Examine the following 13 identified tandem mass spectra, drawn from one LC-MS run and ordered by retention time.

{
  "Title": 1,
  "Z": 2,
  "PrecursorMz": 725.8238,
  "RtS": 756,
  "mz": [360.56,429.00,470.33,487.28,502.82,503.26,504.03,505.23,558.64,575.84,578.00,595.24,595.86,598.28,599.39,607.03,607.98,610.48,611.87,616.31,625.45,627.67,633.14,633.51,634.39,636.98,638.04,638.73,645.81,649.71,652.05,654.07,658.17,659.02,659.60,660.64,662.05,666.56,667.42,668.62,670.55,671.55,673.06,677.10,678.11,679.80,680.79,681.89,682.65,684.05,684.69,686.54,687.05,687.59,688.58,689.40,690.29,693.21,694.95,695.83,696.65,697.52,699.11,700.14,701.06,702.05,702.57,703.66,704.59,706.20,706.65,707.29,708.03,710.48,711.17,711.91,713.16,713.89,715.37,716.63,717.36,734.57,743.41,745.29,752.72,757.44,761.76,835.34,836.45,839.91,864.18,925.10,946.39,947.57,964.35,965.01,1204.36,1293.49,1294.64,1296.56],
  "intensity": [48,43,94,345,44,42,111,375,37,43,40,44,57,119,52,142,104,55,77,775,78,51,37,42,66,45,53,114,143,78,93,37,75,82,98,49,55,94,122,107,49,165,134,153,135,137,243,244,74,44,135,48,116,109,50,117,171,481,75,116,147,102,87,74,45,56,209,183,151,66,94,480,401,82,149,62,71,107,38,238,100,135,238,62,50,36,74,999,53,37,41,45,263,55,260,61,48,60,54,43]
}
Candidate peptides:
#1 (+229.16)-C(+57.02)DSQDEPTNR 0.90
Fragment assignments: y4 487.28, y5 616.31, b2 505.23, b5 835.34, b6 964.35, y5-18 598.28, y8 or b6-18 946.39, y5-18 13C 599.39, b5 13C 836.45

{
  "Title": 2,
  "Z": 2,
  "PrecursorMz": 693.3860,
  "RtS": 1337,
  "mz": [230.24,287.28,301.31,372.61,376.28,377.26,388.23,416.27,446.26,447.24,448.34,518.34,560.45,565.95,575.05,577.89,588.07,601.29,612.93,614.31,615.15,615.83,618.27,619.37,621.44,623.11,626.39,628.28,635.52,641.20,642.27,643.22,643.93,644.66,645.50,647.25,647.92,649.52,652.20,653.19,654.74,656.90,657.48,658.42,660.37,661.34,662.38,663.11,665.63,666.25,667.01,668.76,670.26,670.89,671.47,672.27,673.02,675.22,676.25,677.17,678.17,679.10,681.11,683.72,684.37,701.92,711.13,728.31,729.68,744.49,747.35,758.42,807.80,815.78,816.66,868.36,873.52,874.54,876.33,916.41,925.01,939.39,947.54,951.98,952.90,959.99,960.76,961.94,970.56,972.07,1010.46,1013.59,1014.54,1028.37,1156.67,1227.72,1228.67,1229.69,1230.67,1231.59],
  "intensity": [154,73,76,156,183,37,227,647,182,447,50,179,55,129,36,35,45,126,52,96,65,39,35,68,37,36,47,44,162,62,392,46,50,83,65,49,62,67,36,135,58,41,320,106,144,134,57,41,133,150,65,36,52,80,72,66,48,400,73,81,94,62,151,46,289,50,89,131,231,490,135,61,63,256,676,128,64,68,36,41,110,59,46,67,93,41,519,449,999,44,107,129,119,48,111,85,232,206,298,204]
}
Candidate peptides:
#1 (+229.16)-GEPEPEAAK(+229.16) 0.99
Fragment assignments: y1 376.28, y2 447.24, y3 518.34, y5 744.49, y6 873.52, y7 970.56, b1 287.28, b2 416.27, b4 642.27, b6 868.36, b7 939.39, b8 1010.46, a2 388.23, a4 614.31, p-18^2 684.37, y1 13C 377.26, y2 13C 448.34, b4 13C 643.22

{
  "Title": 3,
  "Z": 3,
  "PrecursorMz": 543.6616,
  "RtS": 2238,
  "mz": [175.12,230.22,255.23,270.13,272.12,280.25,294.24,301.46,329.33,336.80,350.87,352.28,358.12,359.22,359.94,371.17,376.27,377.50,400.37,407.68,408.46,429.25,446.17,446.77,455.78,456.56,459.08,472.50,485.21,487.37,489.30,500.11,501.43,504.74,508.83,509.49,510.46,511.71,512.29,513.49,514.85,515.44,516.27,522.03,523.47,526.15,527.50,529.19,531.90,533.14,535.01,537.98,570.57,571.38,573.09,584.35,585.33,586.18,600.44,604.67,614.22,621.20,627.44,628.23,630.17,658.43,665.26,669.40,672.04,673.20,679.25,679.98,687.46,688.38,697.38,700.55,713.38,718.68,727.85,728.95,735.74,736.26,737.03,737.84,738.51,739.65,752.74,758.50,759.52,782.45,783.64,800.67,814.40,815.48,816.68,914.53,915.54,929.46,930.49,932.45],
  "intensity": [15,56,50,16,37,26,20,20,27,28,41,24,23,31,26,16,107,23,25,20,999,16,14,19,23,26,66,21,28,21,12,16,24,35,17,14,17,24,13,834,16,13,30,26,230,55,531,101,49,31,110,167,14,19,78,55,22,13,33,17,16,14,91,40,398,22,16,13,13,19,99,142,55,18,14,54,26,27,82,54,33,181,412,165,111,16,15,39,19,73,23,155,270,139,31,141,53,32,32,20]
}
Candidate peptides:
#1 (+229.16)-K(+229.16)LDTEVNVPR 0.99
Fragment assignments: y2 272.12, y4 485.21, y5 584.35, y6 713.38, y7 814.40, y8 929.46, b2 700.55, b5^2 523.47, b7^2 630.17, b8^2 679.25, b9^2 727.85, p-18^3 537.98, y5 13C 585.33

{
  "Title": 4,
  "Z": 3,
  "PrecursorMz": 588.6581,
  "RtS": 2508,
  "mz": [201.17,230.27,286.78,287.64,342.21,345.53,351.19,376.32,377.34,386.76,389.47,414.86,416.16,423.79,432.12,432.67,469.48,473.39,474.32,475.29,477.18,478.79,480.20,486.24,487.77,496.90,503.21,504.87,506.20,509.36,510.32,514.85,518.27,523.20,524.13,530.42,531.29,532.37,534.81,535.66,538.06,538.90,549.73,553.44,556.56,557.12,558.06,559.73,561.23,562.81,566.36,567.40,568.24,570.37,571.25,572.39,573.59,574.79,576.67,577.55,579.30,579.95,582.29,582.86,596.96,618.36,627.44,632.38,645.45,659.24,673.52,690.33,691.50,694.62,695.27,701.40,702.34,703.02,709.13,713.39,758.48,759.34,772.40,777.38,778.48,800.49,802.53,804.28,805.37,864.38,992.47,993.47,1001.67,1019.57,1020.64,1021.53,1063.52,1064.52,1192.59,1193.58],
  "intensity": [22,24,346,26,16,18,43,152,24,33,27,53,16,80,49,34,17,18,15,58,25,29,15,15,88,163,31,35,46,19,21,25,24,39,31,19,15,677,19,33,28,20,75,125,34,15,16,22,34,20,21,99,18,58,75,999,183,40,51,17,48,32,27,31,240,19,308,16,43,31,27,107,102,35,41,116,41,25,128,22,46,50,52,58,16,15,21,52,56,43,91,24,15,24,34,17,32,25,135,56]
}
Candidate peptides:
#1 (+229.16)-MSLESSQAEPVK(+229.16) 0.99
Fragment assignments: y1 376.32, y2 475.29, y3 572.39, y3^2 286.78, y4 701.40, y5 772.40, b3 561.23, b4 690.33, b5 777.38, b6 864.38, b6^2 432.67, b7 992.47, b7^2 496.90, b8 1063.52, b8^2 532.37, b9 1192.59, b9^2 596.96, b5-18 759.34, b7-18^2 487.77, y1 13C 377.34, y3 13C 573.59, b5 13C 778.48, b7 13C 993.47, b8 13C 1064.52, b9 13C 1193.58

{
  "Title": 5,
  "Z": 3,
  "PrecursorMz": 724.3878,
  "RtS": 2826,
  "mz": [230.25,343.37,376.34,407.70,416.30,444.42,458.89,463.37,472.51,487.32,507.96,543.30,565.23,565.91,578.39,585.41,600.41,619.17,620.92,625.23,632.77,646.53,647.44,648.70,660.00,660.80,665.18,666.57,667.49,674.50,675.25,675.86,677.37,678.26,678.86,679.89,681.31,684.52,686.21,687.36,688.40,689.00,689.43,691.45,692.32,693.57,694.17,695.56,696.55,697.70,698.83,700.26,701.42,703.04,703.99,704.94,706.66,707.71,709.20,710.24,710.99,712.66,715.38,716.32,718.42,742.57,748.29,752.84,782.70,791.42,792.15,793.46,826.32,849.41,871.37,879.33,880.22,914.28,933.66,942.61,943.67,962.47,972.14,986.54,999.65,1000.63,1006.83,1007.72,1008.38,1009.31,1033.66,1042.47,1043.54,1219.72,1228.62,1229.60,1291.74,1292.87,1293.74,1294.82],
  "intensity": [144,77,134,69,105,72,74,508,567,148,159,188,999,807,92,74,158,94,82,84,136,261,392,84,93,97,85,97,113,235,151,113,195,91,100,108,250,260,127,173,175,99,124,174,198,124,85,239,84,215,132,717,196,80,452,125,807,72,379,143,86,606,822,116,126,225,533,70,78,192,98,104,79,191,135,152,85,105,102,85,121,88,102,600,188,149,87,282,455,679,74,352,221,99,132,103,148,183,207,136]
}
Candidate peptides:
#1 (+229.16)-NK(+229.16)LEADYMASSSQLR 0.99
Fragment assignments: y3 416.30, y6 677.37, y8 879.33, y9 1042.47, y11 1228.62, b3^2 407.70, b4 943.67, b4^2 472.51, b5^2 507.96, b6^2 565.23, b7 1292.87, b8^2 712.66, b10^2 791.42, b13^2 942.61, b10-18^2 782.70, y7 or b9^2 748.29, y6 13C 678.26, y8 13C 880.22, y9 13C 1043.54, y11 13C 1229.60

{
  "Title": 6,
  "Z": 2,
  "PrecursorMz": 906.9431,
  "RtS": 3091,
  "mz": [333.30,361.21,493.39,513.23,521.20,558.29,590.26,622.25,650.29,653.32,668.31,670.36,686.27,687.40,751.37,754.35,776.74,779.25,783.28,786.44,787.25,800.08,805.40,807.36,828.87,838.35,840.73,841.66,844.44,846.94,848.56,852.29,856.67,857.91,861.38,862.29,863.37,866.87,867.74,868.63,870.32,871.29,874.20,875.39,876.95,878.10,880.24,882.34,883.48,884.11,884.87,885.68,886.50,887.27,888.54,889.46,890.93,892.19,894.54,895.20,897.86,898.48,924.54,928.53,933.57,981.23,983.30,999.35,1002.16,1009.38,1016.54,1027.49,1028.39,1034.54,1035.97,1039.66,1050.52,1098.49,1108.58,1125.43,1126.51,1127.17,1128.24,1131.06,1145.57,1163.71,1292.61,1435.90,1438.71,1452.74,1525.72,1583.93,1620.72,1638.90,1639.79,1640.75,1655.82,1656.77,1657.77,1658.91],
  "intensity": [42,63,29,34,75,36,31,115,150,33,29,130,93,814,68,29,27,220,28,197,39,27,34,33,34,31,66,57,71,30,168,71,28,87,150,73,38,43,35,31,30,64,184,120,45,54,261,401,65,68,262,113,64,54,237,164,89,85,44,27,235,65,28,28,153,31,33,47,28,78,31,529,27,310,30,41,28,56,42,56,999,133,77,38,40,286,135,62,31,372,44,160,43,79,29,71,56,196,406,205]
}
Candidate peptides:
#1 (+229.16)-MC(+57.02)EETFVPSQSLR 0.99
Fragment assignments: y5 590.26, y6 687.40, y7 786.44, y8 933.57, y9 1034.54, y10 1163.71, y11 1292.61, y12 1452.74, b1 361.21, b2 521.20, b3 650.29, b4 779.25, b5 880.24, b6 1027.49, b7 1126.51, b10 1438.71, b11 1525.72, b12 1638.90, y6-17 670.36, y9-18 1016.54, y10-18 1145.57, b6-18 1009.38, b7-18 1108.58, b12-18 1620.72, a1 333.30, a2 493.39, a3 622.25, a4 751.37, a5 852.29, a7 1098.49, p-18^2 897.86, y7 13C 787.25, b6 13C 1028.39, b12 13C 1639.79

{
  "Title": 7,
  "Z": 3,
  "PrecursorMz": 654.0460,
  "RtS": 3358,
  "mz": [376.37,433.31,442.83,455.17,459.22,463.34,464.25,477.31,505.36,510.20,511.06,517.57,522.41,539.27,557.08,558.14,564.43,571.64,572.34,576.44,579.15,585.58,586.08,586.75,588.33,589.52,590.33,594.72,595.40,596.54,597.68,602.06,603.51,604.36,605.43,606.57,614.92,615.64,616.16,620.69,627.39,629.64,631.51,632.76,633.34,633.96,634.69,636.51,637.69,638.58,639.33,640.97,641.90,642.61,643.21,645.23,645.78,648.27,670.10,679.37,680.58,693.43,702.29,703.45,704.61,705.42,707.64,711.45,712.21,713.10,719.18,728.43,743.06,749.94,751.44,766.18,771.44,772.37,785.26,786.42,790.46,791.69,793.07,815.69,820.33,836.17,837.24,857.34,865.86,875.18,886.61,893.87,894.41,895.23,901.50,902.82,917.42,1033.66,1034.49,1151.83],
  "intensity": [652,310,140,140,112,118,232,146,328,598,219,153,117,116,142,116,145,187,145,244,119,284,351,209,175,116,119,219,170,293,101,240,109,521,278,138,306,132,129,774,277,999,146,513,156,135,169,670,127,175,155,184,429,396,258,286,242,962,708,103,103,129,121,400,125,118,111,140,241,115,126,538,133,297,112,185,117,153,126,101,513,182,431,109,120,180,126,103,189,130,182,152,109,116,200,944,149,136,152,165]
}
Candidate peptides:
#1 (+229.16)-TINTINFHSVVEK(+229.16) 0.99
Fragment assignments: y1 376.37, y2 505.36, y3 604.36, y4 703.45, y5 790.46, y6^2 464.25, y12^2 815.69, b6 886.61, b7 1033.66, b8^2 586.08, b9^2 629.64, b11^2 728.43, b12^2 793.07, p-18^3 648.27, y4 13C 704.61

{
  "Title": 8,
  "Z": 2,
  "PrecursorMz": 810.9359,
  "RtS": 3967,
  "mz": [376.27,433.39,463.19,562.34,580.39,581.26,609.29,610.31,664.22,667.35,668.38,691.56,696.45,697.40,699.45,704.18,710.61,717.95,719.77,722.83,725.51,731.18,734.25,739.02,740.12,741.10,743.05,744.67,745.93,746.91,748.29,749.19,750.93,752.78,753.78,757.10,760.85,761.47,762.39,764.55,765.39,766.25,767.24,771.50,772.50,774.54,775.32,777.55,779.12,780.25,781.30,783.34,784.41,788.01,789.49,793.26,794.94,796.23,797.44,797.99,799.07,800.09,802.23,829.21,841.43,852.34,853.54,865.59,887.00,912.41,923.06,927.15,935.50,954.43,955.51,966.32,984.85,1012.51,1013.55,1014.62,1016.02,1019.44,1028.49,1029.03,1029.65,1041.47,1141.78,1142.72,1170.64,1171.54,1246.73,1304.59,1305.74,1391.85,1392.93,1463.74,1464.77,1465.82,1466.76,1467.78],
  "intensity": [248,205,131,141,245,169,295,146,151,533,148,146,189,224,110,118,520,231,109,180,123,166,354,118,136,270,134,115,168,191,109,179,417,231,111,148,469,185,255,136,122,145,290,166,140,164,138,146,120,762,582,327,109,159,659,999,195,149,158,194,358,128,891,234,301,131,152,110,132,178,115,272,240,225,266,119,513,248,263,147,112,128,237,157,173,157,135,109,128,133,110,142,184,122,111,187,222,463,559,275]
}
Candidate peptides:
#1 (+229.16)-SYETMLSFGK(+229.16) 0.99
Fragment assignments: y1 376.27, y2 433.39, y3 580.39, y4 667.35, y7 1012.51, y9 1304.59, b3 609.29, b5 841.43, b6 954.43, b7 1041.47, b8-18 1170.64, p-18^2 802.23, b3 13C 610.31, y4 13C 668.38

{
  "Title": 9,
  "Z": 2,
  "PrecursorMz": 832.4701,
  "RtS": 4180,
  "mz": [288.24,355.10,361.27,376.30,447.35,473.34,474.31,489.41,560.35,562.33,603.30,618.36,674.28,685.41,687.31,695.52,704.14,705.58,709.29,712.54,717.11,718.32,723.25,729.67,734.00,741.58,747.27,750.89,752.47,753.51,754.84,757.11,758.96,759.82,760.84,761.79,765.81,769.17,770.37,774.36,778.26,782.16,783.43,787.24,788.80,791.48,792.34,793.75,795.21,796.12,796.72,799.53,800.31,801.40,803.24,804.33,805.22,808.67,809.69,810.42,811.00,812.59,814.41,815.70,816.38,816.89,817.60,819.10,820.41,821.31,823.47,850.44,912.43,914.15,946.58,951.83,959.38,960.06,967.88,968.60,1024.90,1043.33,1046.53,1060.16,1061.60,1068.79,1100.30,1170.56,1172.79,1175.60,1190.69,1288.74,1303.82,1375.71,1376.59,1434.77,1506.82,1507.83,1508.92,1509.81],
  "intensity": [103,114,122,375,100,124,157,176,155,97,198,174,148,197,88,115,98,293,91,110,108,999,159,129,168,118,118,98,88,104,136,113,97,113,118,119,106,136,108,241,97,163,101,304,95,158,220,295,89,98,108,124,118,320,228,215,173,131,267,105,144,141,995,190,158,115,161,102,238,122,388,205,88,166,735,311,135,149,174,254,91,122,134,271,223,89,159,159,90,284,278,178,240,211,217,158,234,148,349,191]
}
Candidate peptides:
#1 (+229.16)-MIEDLQSELK(+229.16) 0.99
Fragment assignments: y1 376.30, y2 489.41, y3 618.36, y4 705.58, y6 946.58, y7 1061.60, y8 1190.69, y9 1303.82, b1 361.27, b2 474.31, b3 603.30, b4 718.32, b7 1046.53, b8 1175.60, b9 1288.74, p-18^2 823.47

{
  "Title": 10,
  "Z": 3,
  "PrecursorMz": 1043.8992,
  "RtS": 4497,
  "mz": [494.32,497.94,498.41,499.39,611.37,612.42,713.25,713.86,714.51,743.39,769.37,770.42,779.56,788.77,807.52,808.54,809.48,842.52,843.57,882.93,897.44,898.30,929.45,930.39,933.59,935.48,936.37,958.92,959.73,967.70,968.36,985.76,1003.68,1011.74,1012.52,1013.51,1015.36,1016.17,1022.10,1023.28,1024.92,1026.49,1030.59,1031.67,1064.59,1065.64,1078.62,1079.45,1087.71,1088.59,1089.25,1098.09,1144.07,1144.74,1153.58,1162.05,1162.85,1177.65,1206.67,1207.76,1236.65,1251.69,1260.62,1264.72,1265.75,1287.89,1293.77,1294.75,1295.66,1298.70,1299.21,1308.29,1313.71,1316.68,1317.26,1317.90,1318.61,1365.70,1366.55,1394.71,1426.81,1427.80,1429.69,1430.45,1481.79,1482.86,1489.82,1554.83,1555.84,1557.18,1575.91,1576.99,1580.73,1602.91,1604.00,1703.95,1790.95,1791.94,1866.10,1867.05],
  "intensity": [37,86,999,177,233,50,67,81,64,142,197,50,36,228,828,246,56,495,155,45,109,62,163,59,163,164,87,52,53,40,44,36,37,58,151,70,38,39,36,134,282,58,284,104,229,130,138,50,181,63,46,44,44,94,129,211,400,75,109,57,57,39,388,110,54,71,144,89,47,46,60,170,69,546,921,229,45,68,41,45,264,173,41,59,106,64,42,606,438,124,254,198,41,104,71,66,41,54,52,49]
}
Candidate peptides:
#1 (+229.16)-TPESVVSTGPELQPLTSIEQPVIPEPR 0.99
Fragment assignments: y4 498.41, y5 611.37, y7 807.52, y8 935.48, y9 1064.59, y10 1177.65, y11 1264.72, y12 1365.70, y14 1575.91, y14^2 788.77, y15 1703.95, y18^2 1022.10, y21^2 1144.74, b5 743.39, b6 842.52, b7 929.45, b8 1030.59, b9 1087.71, b11 1313.71, b12 1426.81, b13 1554.83, b15^2 882.93, b16 1866.10, b16^2 933.59, b19^2 1098.09, b20^2 1162.05, b22^2 1260.62, b23^2 1316.68, b8-18 1012.52, b19-18^2 1089.25, y4 13C 499.39, y5 13C 612.42, y7 13C 808.54, b6 13C 843.57, b7 13C 930.39, y8 13C 936.37, b8-18 13C 1013.51, b8 13C 1031.67, y9 13C 1065.64, b9 13C 1088.59, y11 13C 1265.75, y12 13C 1366.55, b12 13C 1427.80, b13 13C 1555.84, y14 13C 1576.99, b16 13C 1867.05

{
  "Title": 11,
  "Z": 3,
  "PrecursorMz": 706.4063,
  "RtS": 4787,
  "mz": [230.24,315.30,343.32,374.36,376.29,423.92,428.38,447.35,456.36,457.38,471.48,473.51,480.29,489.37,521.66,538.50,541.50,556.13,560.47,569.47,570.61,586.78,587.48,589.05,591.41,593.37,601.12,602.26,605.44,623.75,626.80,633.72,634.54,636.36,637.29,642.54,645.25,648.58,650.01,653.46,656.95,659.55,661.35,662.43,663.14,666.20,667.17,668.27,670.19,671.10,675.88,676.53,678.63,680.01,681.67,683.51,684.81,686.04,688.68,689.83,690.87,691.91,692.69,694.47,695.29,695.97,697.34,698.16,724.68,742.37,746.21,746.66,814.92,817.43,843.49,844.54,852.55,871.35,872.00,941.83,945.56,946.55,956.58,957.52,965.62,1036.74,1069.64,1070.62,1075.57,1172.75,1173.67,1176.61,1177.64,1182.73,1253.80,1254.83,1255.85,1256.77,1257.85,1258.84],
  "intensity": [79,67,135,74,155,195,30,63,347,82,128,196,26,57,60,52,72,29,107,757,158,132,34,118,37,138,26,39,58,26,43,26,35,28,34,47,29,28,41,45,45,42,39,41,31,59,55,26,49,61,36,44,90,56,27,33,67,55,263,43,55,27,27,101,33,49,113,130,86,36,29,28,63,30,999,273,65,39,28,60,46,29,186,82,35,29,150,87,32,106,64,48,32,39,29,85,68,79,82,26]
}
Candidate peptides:
#1 (+229.16)-GPHLIVVPASTIDNWLR 0.90
Fragment assignments: y9 1075.57, y10 1172.75, y10^2 586.78, y11^2 636.36, b6^2 423.92, b7 945.56, b7^2 473.51, y3-18 456.36, y3-18 13C 457.38, b7 13C 946.55, y10 13C 1173.67

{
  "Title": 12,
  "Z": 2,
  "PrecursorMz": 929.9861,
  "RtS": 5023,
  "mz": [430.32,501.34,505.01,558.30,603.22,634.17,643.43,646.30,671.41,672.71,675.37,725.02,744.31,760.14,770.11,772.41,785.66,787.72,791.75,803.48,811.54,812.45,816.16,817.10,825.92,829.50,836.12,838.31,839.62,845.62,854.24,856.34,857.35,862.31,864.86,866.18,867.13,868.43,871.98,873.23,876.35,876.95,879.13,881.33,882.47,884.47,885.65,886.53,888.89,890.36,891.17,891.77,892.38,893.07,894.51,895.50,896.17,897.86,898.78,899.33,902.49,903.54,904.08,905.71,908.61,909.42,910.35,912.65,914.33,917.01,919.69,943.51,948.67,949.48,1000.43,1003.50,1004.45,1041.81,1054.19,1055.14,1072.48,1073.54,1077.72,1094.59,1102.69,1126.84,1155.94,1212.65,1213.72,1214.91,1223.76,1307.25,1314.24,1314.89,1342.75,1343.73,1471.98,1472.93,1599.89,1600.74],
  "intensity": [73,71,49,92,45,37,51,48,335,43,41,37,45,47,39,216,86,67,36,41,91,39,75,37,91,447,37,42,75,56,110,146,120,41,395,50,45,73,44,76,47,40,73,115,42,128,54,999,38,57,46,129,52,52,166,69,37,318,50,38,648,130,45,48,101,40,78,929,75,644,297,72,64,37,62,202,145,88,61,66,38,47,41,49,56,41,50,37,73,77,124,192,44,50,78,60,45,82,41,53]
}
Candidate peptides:
#1 (+229.16)-LMEALESPLEEQQI 0.90
Fragment assignments: y7 856.34, y8 943.51, y9 1072.48, b3 603.22, b7 1003.50, b9 1213.72, b10 1342.75, b12 1599.89, b7 13C 1004.45, b10 13C 1343.73

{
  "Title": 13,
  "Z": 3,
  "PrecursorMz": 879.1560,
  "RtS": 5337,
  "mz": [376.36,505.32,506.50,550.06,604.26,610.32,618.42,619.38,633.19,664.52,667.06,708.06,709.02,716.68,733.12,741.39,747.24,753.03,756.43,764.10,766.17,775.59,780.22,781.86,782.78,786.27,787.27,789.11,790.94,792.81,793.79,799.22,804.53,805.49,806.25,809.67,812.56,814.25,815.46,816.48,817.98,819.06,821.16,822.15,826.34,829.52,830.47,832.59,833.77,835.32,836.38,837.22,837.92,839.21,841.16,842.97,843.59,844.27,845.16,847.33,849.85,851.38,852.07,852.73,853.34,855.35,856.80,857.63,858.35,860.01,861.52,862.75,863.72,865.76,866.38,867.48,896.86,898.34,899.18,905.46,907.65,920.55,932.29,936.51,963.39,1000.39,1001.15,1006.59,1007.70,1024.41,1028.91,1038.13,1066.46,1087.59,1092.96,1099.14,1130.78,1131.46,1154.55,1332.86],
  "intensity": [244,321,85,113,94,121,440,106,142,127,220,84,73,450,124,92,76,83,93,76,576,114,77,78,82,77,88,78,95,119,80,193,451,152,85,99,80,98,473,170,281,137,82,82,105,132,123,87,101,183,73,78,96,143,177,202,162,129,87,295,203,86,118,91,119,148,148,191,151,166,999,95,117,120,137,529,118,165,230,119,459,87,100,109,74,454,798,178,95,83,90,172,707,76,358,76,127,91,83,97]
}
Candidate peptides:
#1 (+229.16)-ASSLGSETAEGIVVVTTWIEK(+229.16) 0.99
Fragment assignments: y1 376.36, y2 505.32, y3 618.42, y4 804.53, y5 905.46, y6 1006.59, b7 861.52, b11^2 610.32, b12^2 667.06, b13^2 716.68, b14^2 766.17, b15^2 815.46, b19^2 1066.46, b20^2 1130.78, y7-18 1087.59, b17-18^2 907.65, y2 13C 506.50, y3 13C 619.38, y4 13C 805.49, y6 13C 1007.70

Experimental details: Species: Mus musculus. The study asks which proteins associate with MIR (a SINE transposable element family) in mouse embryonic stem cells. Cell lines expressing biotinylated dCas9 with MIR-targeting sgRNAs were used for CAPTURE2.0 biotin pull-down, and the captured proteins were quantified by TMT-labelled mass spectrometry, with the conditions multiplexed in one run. Sample details: strain: embryonic stem cells; material: cells; extract: CAPTURE2.0 biotin pull-down (biotinylated dCas9 with MIR-targeting sgRNAs). The peptides come from proteins digested with trypsin. Spectra from Orbitrap Eclipse, fragmentation method CID. MS2 resolution: low (0.5 m/z tolerance).